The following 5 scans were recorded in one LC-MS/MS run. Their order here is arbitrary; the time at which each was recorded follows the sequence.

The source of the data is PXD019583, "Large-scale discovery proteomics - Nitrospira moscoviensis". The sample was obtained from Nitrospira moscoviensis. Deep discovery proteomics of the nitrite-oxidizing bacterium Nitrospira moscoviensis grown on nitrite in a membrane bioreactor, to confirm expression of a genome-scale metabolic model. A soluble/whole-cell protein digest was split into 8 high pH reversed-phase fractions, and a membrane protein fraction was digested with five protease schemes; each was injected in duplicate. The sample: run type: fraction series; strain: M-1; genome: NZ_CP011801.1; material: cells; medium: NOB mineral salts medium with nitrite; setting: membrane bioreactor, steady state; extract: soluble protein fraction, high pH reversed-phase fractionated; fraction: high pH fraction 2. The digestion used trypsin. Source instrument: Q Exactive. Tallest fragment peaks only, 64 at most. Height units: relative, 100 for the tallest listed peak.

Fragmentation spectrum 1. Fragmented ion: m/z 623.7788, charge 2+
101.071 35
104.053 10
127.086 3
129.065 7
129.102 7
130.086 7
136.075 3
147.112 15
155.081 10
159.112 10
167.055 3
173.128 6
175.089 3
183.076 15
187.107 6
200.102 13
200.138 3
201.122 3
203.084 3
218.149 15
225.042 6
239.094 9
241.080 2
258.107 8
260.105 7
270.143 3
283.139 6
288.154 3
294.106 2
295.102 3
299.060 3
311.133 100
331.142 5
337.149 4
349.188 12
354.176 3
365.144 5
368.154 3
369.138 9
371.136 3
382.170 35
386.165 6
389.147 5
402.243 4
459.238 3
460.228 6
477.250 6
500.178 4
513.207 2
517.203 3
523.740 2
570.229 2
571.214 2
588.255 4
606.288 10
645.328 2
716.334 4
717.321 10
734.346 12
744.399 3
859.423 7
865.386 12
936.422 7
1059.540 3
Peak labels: 101.071 is imm Q, 104.053 is imm M, 129.102 is y1-18, 130.086 is y1-17, 147.112 is y1, 155.081 is a2, 175.089 is internal AM-28, 183.076 is b2, 200.102 is internal AQ, 200.138 is y2-18, 201.122 is y2-17, 203.084 is internal AM, 218.149 is y2, 258.107 is internal QE, 260.105 is internal MQ, 283.139 is a3, 294.106 is b3-17, 311.133 is b3, 331.142 is internal QAM, 349.188 is y3, 354.176 is a4, 365.144 is b4-17, 368.154 is internal QEQ-18, 371.136 is internal MQE-18, 382.170 is b4, 386.165 is internal QEQ, 389.147 is internal MQE, 459.238 is y4-18, 477.250 is y4, 513.207 is b5, 517.203 is internal MQEQ, 523.740 is y9-18^2, 606.288 is y5, 716.334 is y6-18, 717.321 is y6-17, 734.346 is y6, 865.386 is y7, 936.422 is y8
Possible identities:
1) [Gln->pyro-Glu]-QAQAMQEQMAK, high, 99%
Retention time: 41.9 min

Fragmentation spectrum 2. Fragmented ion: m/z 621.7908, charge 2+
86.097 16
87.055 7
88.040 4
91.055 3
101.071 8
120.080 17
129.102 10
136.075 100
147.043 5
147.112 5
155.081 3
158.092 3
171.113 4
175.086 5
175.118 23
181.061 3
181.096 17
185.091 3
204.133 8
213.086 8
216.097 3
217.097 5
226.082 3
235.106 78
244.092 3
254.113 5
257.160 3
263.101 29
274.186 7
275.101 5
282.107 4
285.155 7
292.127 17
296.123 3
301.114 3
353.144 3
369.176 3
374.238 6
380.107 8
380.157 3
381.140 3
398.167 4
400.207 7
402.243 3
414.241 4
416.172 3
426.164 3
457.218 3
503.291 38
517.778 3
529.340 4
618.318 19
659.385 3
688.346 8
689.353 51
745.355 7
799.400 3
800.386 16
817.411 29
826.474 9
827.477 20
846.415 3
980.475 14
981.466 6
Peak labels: 88.040 is a1, 101.071 is imm Q, 120.080 is imm F, 136.075 is imm Y, 158.092 is y1-17, 175.118 is y1, 235.106 is a2, 257.160 is y2-17, 263.101 is b2, 274.186 is y2, 292.127 is internal YQ, 398.167 is a3, 400.207 is y7-18^2, 402.243 is y3, 416.172 is internal QADT, 426.164 is b3, 503.291 is y4, 618.318 is y5, 689.353 is y6, 799.400 is y7-18, 800.386 is y7-17, 817.411 is y7, 980.475 is y8
Possible identities:
1) DFYQADTQVR, high, 99%
Retention time: 41.5 min

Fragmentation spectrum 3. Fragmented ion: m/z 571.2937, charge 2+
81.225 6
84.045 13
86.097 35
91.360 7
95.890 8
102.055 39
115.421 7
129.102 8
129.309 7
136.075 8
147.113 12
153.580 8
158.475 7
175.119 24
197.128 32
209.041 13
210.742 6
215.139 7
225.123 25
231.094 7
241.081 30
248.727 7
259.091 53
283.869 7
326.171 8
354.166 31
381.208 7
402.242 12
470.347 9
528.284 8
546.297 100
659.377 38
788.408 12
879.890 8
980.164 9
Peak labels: 84.045 is a1, 86.097 is imm L/I, 102.055 is imm E, 175.119 is y1, 197.128 is a2, 225.123 is b2, 241.081 is internal EE-18, 259.091 is internal EE, 326.171 is a3, 354.166 is b3, 402.242 is y4, 528.284 is y6-18, 546.297 is y6, 659.377 is y7
Possible identities:
1) [Gln->pyro-Glu]-QLEEIGSGAVR, high, 99%
Retention time: 61.8 min

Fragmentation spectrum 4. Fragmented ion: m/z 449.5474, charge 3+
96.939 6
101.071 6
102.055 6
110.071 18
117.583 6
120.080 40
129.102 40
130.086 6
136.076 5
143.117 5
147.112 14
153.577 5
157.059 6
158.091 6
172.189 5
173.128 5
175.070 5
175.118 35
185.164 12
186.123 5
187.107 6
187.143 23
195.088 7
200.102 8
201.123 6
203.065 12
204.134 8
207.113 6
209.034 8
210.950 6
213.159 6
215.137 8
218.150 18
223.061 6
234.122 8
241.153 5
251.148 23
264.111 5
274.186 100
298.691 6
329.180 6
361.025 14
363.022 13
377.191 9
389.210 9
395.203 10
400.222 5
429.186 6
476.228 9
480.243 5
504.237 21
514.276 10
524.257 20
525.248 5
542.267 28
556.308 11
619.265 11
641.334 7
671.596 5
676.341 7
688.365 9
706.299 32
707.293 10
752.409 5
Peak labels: 110.071 is imm H, 120.080 is imm F, 158.091 is y1-17, 175.070 is internal SD-28, 175.118 is y1, 187.107 is internal VS, 195.088 is internal HG, 203.065 is internal SD, 251.148 is b2, 274.186 is y2, 377.191 is b4-18, 389.210 is y3, 395.203 is b4, 429.186 is internal HGSF, 504.237 is y4, 514.276 is a5, 524.257 is b5-18, 542.267 is b5, 619.265 is y5, 641.334 is b6, 706.299 is y6
Possible identities:
1) LHGSFVSDDDVR, high, 99%
Retention time: 30.5 min

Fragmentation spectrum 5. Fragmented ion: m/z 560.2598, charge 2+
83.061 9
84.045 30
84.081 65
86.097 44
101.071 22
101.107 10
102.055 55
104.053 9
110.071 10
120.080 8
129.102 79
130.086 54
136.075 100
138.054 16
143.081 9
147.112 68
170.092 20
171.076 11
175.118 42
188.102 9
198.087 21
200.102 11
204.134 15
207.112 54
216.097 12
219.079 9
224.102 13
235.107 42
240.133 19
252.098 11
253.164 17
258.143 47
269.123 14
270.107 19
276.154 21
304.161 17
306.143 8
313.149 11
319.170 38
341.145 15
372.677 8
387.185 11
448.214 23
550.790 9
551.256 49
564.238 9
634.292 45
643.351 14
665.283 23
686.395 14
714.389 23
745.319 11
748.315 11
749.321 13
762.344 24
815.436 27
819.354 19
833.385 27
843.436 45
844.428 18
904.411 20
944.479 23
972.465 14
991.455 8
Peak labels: 84.045 is imm E-18, 101.071 is a1, 102.055 is imm E, 175.118 is y1, 188.102 is a2, 198.087 is b2-18, 216.097 is b2, 269.123 is b3-18, 270.107 is b3-17, 319.170 is y3, 341.145 is b4-17, 372.677 is y6-18^2, 448.214 is y4, 551.256 is precursor-18^2, 634.292 is y5, 745.319 is y6-17, 762.344 is y6, 833.385 is y7, 904.411 is y8, 991.455 is y9
Possible identities:
1) QSAAQWEGSR, high, 99%
Retention time: 20.9 min